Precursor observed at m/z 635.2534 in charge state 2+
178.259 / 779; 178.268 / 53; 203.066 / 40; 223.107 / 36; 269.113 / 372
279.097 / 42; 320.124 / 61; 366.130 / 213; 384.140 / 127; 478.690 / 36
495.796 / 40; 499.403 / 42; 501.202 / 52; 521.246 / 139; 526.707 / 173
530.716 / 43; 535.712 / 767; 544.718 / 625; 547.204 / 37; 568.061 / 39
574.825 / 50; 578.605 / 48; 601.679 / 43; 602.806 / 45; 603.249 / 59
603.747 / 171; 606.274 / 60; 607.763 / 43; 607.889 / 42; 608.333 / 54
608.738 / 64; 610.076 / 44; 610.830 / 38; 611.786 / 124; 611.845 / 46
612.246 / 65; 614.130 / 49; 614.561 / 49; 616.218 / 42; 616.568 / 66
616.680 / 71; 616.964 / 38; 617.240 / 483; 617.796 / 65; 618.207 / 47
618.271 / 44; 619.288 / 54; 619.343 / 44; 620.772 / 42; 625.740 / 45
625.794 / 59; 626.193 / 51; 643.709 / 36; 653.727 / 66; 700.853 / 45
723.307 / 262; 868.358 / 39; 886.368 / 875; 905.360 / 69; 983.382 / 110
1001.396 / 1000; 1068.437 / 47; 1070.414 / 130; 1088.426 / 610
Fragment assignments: 269.113 y2, 384.140 y3, 547.204 y4, 905.360 y7, 521.246 b5, 723.307 b7, 886.368 b8, 1001.396 b9, 501.202 b9++, 1088.426 b10, 544.718 b10++, 366.130 y3-H2O, 868.358 b8-H2O, 983.382 b9-H2O, 1070.414 b10-H2O, 535.712 b10-H2O++, 203.066 internal DS, 279.097 internal YD
Best match: GGSYRDSYDSY (confident)
Precursor error: -1.8 ppm; Intensity explained: 60%; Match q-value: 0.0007; Protein: Cold-inducible RNA-binding protein (CIRBP, Q14011); Neutral mass: 1268.492 Da

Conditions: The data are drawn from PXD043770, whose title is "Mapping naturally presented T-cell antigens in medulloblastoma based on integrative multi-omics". The sample derives from Homo sapiens. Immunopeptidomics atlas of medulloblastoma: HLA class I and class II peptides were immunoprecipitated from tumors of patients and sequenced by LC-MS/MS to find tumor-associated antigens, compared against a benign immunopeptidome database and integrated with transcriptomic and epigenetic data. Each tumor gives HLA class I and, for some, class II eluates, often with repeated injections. Recorded for this sample: material: brain tumor tissue; clinical group: medulloblastoma; extract: HLA class I immunoprecipitation (W6/32). The samples were not digested with a protease. Fragment spectra were generated by CID and measured on Orbitrap Fusion Lumos.